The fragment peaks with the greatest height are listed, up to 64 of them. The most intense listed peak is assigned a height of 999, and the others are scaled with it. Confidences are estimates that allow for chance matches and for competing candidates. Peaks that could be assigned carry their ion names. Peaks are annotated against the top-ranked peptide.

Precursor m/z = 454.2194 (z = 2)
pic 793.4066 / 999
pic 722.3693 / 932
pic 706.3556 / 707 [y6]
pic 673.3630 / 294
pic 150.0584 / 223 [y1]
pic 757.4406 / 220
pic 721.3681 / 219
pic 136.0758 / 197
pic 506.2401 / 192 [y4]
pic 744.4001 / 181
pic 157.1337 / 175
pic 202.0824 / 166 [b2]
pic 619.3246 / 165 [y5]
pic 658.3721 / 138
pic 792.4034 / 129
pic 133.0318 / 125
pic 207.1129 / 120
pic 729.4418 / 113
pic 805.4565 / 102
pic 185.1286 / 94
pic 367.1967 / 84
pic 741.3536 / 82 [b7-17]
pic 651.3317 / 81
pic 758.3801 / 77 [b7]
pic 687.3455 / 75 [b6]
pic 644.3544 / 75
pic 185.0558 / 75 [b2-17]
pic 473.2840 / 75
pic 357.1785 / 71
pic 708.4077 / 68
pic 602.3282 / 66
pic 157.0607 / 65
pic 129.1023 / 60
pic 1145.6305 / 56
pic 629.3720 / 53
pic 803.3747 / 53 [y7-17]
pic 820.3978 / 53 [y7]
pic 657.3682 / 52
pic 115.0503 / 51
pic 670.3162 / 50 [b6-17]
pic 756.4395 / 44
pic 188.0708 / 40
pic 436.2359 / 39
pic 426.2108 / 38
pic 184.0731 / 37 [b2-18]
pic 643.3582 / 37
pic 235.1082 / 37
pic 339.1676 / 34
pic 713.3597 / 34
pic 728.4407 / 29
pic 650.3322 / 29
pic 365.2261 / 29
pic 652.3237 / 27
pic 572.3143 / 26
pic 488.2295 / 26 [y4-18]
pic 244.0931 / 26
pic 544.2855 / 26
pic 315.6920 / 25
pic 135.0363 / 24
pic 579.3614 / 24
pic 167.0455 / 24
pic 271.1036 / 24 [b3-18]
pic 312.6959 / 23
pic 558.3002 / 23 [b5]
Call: SNSIREAM
Match confidence: very strong
Modified residues: none; Elemental formula: C35H62N12O14S; Calculated mass: 906.4229 Da; Cleavages seen: 7 of 7; Species: Homo sapiens; Neutral mass: 906.424 Da; Order taken from the database: none
Probable co-eluting peptide: IAASRSAVM, charge 2, m/z 453.25; its peaks: b2 = 185.13; y6 = 650.33; b7 = 657.37; y7 = 721.37; b8 = 756.44; y8 = 792.40

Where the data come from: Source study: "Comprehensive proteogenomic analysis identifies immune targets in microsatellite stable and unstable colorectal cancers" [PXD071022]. Material from Homo sapiens was analysed. Recorded for this sample: material: primary tumor tissue (colon); clinical group: colorectal signet ring cell carcinoma; extract: HLA class I peptides (W6/32 immunoprecipitation). Proteolytic digestion was not part of the sample preparation. MS used: Orbitrap Ascend.